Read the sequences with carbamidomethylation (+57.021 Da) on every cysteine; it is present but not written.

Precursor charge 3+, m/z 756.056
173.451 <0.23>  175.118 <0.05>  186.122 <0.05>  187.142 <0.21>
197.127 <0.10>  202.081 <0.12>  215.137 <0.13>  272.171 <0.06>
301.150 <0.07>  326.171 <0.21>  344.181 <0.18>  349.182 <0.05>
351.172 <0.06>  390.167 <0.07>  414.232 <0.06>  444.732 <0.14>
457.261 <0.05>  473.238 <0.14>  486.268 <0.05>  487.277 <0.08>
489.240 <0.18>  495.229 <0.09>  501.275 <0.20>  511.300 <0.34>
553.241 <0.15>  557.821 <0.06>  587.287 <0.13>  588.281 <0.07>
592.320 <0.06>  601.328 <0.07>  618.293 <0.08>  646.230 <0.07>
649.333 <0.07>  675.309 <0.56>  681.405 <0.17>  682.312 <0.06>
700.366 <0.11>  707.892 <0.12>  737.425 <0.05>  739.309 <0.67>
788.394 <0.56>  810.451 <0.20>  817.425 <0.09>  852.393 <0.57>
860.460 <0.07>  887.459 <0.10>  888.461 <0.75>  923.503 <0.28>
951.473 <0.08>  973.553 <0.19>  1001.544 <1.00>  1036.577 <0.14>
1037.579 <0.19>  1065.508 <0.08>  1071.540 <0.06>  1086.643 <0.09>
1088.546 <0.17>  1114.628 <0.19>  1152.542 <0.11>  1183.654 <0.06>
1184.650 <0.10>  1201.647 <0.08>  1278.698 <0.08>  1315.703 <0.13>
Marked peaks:
mz,ion
175.118,y1+
349.182,y3+
553.241,y5+
739.309,y7+
852.393,y8+
951.473,y9+
1065.508,y10+
1152.542,y11+
486.268,b4+
649.333,b5+
817.425,b7+
888.461,b8+
444.732,b8++
1001.544,b9+
501.275,b9++
1114.628,b10+
557.821,b10++
1201.647,b11+
601.328,b11++
1315.703,b12+
707.892,b13++
489.240,y5-CH4SO+
675.309,y7-CH4SO+
788.394,y8-CH4SO+
887.459,y9-CH4SO+
1183.654,b11-H2O+
1184.650,b11-NH3+
592.320,b11-H2O++
860.460,a8+
973.553,a9+
301.150,int. SNV
Leading candidate: SELRYPAAIISNVLGEGM(+15.99)SSR, 99%
Chemical formula: C96H160N28O33S; Calculated monoisotopic mass: 2265.1423 Da; Bonds covered: 13 of 20; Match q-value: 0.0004; Protein match: Peptidase M16 inactive domain protein (HMPREF0397_0164, D5RAC9); Organism: Fusobacterium nucleatum; Measured neutral mass: 2265.146 Da; Order not shown by the fragments: S1-R4, P6-A7, G15-E16, G17-M18

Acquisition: Sample origin: Fusobacterium nucleatum subsp. nucleatum ATCC 23726. Recorded for this sample: strain: ATCC 23726. Proteins were subjected to digestion with trypsin. Instrument used: Orbitrap Fusion. Fragmentation used: HCD.